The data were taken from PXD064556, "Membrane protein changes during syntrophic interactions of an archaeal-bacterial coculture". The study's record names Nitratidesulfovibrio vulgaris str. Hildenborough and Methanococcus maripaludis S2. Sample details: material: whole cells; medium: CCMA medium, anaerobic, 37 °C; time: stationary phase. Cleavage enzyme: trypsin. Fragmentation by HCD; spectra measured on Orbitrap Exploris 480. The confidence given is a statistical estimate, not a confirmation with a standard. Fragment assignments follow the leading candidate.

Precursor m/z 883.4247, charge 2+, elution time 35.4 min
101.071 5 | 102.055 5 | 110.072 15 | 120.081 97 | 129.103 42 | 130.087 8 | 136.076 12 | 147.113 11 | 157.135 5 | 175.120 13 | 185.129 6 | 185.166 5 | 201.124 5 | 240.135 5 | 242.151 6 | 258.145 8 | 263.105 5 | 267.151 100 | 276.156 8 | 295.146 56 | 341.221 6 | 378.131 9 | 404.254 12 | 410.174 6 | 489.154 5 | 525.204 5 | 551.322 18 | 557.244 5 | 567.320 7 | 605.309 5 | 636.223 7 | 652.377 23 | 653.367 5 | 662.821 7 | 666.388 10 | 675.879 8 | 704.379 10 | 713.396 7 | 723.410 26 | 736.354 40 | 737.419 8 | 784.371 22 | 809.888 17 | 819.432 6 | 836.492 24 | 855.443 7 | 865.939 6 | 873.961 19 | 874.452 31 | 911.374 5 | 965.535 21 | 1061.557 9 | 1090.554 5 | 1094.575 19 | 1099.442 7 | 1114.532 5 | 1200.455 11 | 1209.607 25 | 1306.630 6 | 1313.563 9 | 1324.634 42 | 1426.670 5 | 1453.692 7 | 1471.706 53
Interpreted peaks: y1 147.113, y2 276.156, y3 404.254, y4 551.322, y5 652.377, y6 723.410, y7 836.492, y8 965.535, y9 1094.575, y10 1209.607, y10++ 605.309, y11 1324.634, y11++ 662.821, y12 1471.706, y12++ 736.354, y13++ 809.888, b2 295.146, b4 557.244, y1-H2O 129.103, y1-NH3 130.087, y2-H2O 258.145, y11-H2O 1306.630, y12-H2O 1453.692, a2 267.151, int LA-CO 157.135, int LA 185.129, int FD 263.105, int FDD 378.131, int FFD 410.174, int FFDD 525.204, imm E 102.055, imm F 120.081
Leading candidate: FFFDDEELATFKEK
Conf.: 0.99
PTMs: none | Elemental formula: C84H116N16O26 | Calculated monoisotopic mass: 1764.8247 Da | Error: +5.8 ppm | Explained intensity: 72%